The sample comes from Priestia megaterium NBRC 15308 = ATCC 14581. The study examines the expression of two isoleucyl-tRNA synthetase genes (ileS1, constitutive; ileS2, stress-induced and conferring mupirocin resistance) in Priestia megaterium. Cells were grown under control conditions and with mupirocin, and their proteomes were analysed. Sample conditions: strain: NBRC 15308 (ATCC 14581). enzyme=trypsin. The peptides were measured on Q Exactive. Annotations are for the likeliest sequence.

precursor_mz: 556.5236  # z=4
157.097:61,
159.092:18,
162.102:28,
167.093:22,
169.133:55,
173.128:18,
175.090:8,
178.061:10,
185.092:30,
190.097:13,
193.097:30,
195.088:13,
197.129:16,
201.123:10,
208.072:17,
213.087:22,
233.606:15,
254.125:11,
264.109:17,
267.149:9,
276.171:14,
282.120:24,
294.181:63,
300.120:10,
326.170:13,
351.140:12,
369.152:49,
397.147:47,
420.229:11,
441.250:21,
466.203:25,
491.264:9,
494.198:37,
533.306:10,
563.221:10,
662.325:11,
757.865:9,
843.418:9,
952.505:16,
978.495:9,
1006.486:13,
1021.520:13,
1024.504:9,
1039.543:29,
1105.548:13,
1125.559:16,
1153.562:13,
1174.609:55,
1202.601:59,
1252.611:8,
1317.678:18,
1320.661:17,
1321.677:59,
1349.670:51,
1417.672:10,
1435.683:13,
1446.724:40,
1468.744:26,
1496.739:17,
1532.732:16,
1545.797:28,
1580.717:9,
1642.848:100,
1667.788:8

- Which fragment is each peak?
  294.181: y2+; 441.250: y3+; 1317.678: y10+; 1446.724: y11+; 1545.797: y12+; 1642.848: y13+; 185.092: b2+; 300.120: b3+; 1532.732: b14+; 276.171: y2-H2O+; 563.221: b6-H2O+; 757.865: b14-H2O++; 157.097: a2+; 264.109: internal SGH-H2O; 282.120: internal SGH; 326.170: internal PVE; 397.147: internal DSGH; 494.198: internal PDSGH

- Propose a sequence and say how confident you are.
    SPDSGHPVELVREESYFFK | secure, 99%

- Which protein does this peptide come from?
  Methionine--tRNA ligase (metG, A0A0B6AGZ0), residues 157 to 175.